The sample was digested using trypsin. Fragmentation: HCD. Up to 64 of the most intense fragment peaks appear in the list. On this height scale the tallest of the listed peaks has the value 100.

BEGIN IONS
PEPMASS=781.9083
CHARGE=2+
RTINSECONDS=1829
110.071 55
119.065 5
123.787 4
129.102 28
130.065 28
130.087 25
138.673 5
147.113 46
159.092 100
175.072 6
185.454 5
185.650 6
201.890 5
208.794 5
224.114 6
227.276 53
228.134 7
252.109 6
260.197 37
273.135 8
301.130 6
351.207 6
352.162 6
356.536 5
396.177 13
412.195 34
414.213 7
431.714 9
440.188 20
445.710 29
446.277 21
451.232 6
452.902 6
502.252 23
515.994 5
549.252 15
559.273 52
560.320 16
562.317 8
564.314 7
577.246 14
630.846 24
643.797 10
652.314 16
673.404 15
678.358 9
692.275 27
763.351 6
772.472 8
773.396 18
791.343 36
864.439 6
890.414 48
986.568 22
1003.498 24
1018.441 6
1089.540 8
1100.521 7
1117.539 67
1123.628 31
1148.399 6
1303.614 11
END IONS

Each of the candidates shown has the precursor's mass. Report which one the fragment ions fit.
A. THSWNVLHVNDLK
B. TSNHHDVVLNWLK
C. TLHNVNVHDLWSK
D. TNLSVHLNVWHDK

B, namely TSNHHDVVLNWLK.

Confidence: 0.99
Annotated peaks:
159.092 → Imm-W
1117.539 → b10
110.071 → Imm-H
559.273 → b10²⁺
890.414 → b8
147.113 → y1
260.197 → y2
791.343 → b7
412.195 → a4
1123.628 → y9
445.710 → b8²⁺
129.102 → y1-H2O
692.275 → b6
130.087 → y1-NH3
1003.498 → b9
630.846 → y10²⁺
502.252 → b9²⁺
986.568 → y8
446.277 → y3
440.188 → b4
773.396 → p-NH3²⁺
560.320 → y4
652.314 → b11²⁺
673.404 → y5
549.252 → a5
577.246 → b5
396.177 → b7²⁺
1303.614 → b11
643.797 → b11-NH3²⁺
273.135 → int NW-CO
772.472 → y6
562.317 → y9²⁺
1089.540 → a10
1100.521 → b10-NH3
228.134 → int LN
414.213 → int LNW
763.351 → a7
224.114 → int NH-CO
301.130 → int NW
352.162 → int HDV
451.232 → int HDVV
252.109 → int NH